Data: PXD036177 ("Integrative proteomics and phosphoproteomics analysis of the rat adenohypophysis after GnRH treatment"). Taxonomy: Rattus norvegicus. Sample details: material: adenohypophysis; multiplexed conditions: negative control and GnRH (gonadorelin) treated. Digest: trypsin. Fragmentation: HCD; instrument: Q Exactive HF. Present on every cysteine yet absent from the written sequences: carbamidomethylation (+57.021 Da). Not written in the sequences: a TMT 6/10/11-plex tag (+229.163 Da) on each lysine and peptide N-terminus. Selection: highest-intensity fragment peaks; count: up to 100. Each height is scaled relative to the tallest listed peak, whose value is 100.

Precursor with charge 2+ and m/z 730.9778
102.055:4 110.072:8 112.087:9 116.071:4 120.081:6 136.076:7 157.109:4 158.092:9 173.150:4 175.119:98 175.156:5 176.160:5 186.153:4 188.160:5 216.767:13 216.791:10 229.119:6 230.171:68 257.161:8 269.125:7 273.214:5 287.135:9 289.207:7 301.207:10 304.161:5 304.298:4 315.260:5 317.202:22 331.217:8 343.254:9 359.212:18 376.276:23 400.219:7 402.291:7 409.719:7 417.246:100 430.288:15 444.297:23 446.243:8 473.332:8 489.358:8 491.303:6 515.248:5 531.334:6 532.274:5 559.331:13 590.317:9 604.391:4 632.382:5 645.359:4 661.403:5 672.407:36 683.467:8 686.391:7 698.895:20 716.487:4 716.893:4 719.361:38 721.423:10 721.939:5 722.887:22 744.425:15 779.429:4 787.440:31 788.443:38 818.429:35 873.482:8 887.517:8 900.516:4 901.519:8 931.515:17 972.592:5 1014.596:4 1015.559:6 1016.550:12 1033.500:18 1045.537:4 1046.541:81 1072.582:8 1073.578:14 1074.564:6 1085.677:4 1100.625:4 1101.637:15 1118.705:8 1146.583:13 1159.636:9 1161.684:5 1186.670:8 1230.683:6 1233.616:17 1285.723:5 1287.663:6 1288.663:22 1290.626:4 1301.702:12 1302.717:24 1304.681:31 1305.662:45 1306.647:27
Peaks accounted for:
mz,ion
376.276,y1
489.358,y2
716.487,y4
1118.705,y8
343.254,b1
531.334,b3
632.382,b4
972.592,b7
1085.677,b8
315.260,a1
604.391,a4
230.171,intact tag
Likeliest peptide: ITSTLQVLK - good, 90%
Chemical formula: C61[13C]8H123N13[15N]2O18
Theoretical neutral mass: 1459.9380 Da
Share of listed intensity explained: 11%
Bonds covered: 6 of 8
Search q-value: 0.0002
Protein match: PDZ domain-containing protein 8 (Pdzd8, D3ZXY2)
Location: 423-431
Protein's organism: Rattus norvegicus
Neutral mass: 1459.941 Da
Stretches of unproven order: T2-S3, Q6-V7
Likely also present: SICEVLDLER, 2+, precursor 731.89. Ions: y1 175.119, y2 304.161, y3 417.246, b2 430.288, y4 532.274, b3 590.317, y5 645.359, b4 719.361, y6 744.425, b5 818.429, b6 931.515, y8 1033.500, b7 1046.541, y9 1146.583, b9 1288.663